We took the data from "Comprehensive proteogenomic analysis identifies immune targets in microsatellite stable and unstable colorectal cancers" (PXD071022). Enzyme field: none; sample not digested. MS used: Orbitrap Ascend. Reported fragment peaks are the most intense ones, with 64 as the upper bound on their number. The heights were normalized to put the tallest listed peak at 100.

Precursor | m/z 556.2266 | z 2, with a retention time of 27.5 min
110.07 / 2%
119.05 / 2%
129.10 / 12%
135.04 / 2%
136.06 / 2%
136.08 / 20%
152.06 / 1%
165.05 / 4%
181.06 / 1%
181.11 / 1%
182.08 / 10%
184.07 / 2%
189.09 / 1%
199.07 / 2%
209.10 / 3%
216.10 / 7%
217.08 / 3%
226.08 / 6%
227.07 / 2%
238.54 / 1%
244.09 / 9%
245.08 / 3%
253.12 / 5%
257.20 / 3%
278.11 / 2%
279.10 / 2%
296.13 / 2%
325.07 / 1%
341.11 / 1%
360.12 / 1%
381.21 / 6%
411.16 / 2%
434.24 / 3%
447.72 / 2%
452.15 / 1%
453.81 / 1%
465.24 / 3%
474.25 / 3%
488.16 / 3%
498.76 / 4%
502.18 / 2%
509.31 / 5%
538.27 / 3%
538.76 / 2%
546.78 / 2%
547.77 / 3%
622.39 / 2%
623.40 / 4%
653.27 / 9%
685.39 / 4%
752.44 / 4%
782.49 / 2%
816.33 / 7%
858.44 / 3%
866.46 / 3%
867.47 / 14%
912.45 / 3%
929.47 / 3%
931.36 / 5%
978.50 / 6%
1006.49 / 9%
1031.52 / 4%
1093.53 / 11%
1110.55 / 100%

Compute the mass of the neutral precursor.
The neutral mass is 1110.439 Da, from (m/z − 1.00728) × 2.

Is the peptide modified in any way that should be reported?
None.

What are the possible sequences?
1. HASDQNYNY 0.98

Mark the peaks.
imm Y = 136.08, y(1) = 182.08, b(6) = 653.27, b(7) = 816.33, b(2) = 209.10, b(4) = 411.16, imm H = 110.07, y(2)-H2O = 278.11, y(2) = 296.13, y(2)-NH3 = 279.10, a(2) = 181.11

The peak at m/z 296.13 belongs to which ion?
The m/z 296.13 peak is y(2), meaning the last 2 residues (NY), charge 1+.

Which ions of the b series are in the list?
b2, b4, b6 and b7.